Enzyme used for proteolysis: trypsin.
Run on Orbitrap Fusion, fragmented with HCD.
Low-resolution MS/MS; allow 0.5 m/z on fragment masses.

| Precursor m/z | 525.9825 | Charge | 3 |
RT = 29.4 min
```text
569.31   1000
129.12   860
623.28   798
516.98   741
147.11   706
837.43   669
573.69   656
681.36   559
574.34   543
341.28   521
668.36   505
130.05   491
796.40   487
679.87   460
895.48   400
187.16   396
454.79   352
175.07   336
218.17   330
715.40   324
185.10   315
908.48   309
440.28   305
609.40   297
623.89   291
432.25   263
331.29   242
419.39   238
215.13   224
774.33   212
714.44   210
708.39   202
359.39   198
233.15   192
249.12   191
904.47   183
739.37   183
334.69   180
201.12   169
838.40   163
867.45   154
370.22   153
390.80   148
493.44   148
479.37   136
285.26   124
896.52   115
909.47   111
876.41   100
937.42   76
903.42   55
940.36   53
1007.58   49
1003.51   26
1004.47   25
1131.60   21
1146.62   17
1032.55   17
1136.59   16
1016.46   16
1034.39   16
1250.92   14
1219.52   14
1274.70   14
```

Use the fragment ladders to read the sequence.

At charge 3+, a precursor m/z of 525.9825 gives a neutral mass of 1574.926 Da.

y series from the C-terminal end, starting value H2O + H+ (19.018):
y1 147.11: +128.09 = K/Q
y2 218.17: +71.06 = A
y3 331.29: +113.12 = L/I
y? 681.36: +350.07 = residues left unassigned
y? 837.43: +156.07 = a gap (could be R, or G + V, in either order)
y? 908.48: +71.05 = A
y? 1007.58: +99.10 = V
y? 1136.59: +129.01 = E
From: last y ion; to: whole peptide (MH+); difference: 439.34 = residues left unassigned

The b ladder begins at 1.007 (a proton) and is read from the N-terminus:
b? 440.28: +439.27 = residues left unassigned
b? 569.31: +129.03 = E
b? 668.36: +99.05 = V
b? 739.37: +71.01 = A
b? 796.40: +57.03 = G
b? 895.48: +99.08 = V
b? 1032.55: +137.07 = H
b? 1146.62: +114.07 = N

b 1146.62 plus y 331.29 differs from the neutral mass plus two protons by 99.03 = V

Putting the steps together: (439.27 Da)EVAGVHNVLA(K/Q). This is not a full sequence. Mass does not tell L from I, so L stands for either.

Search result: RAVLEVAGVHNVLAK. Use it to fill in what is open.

The gap of 439.27 is RAVL, calculated 439.291.
Total: 1574.926 Da calculated, 1574.926 Da from the precursor.

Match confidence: 99%
Peak identities: 147.11: y1, 218.17: y2, 331.29: y3, 681.36: y6, 341.28: y6++, 390.80: y7++, 837.43: y8, 419.39: y8++, 908.48: y9, 454.79: y9++, 1007.58: y10, 1136.59: y11, 440.28: b4, 569.31: b5, 285.26: b5++, 668.36: b6, 334.69: b6++, 739.37: b7, 370.22: b7++, 796.40: b8, 895.48: b9, 1032.55: b10, 516.98: b10++, 1146.62: b11, 573.69: b11++, 623.28: b12++, 679.87: b13++, 715.40: b14++, 201.12: y2-NH3, 129.12: a1, 838.40: y8 isotope, 896.52: b9 isotope, 909.47: y9 isotope